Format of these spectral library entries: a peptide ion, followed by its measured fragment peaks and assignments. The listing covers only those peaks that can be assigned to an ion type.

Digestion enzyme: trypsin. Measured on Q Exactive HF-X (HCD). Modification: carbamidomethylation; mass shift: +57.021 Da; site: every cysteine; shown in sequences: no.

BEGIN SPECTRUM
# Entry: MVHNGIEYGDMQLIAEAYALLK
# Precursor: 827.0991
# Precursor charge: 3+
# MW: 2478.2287
m/z  RA  label
101.072  153  imm Q
104.055  382  imm M
129.104  89  y1-18
130.089  124  y1-17
136.077  309  imm Y
147.115  148  y1
185.131  105  internal-IA
260.201  111  y2
336.125  110  internal-YGD
373.280  90  y3
444.324  159  y4
558.747  217  b10(2+)
607.386  193  y5
652.331  175  b6
678.429  261  y6
688.297  208  b12(2+)
744.839  111  b13(2+)
781.377  242  b7
807.469  294  y7
878.510  999  y8
944.434  132  b8
991.600  629  y9
1104.686  299  y10
1116.484  508  b10
1247.521  175  b11
1375.591  196  b12
1488.653  106  b13
END SPECTRUM
Reliability: 99%

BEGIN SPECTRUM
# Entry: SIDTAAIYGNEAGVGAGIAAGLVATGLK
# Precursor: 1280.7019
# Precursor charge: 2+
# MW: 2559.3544
m/z  RA  label
147.115  47  y1
244.132  70  internal-TAA
316.153  53  b3
317.223  168  y3
357.215  49  internal-TAAI
359.161  187  internal-DTAA
399.194  50  b4-18
417.202  73  b4
418.272  208  y4
470.231  284  b5-18
488.243  116  b5
489.310  396  y5
531.285  52  a6
541.269  840  b6-18
559.279  587  b6
588.380  212  y6
644.366  48  a7
654.354  233  b7-18
672.366  285  b7
701.463  70  y7
758.488  279  y8
817.420  77  b8-18
829.525  248  y9
835.431  60  b8
874.447  54  b9-18
900.562  397  y10
1070.672  415  y12
1135.542  137  b11
1141.708  187  y13
1198.731  999  y14
1246.583  51  b13-17
1297.805  154  y15
1354.822  476  y16
1362.663  49  b14
1425.860  356  y17
1554.909  128  y18
1668.965  108  y19
1725.971  387  y20
1889.038  371  y21
END SPECTRUM
Reliability: 99%